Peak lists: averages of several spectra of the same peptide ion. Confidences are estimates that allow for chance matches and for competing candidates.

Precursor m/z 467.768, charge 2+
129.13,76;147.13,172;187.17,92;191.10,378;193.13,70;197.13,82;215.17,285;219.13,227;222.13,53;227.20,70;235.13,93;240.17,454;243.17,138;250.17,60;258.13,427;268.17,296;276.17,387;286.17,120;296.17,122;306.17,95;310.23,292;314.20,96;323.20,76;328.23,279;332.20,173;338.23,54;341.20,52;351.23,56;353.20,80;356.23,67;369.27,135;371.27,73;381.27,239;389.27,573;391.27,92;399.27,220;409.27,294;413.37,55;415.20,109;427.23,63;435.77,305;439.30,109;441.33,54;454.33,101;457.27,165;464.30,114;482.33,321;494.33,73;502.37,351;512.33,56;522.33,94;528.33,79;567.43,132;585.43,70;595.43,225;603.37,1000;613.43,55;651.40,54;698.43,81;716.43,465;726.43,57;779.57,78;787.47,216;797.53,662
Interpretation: M[Oxidation]AITLLEK, probability 99%
Modified residues: oxidation on M1; Formula: C41H75N9O13S; Share of listed intensity explained: 42%; Cleavages seen: 7 of 7
Peaks accounted for: 129.13: y1-H2O, 147.13: y1, 191.10: a2, 219.13: b2, 258.13: y2-H2O, 276.17: y2, 314.20: b3-H2O, 332.20: b3, 371.27: y3-H2O, 389.27: y3, 415.20: b4-H2O, 502.37: y4, 528.33: b5-H2O, 585.43: y5-H2O, 603.37: y5, 698.43: y6-H2O, 716.43: y6, 787.47: y7

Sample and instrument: Sample: Rattus norvegicus. Note that fragmentation was by CID. Low-resolution MS/MS; allow 0.5 m/z on fragment masses.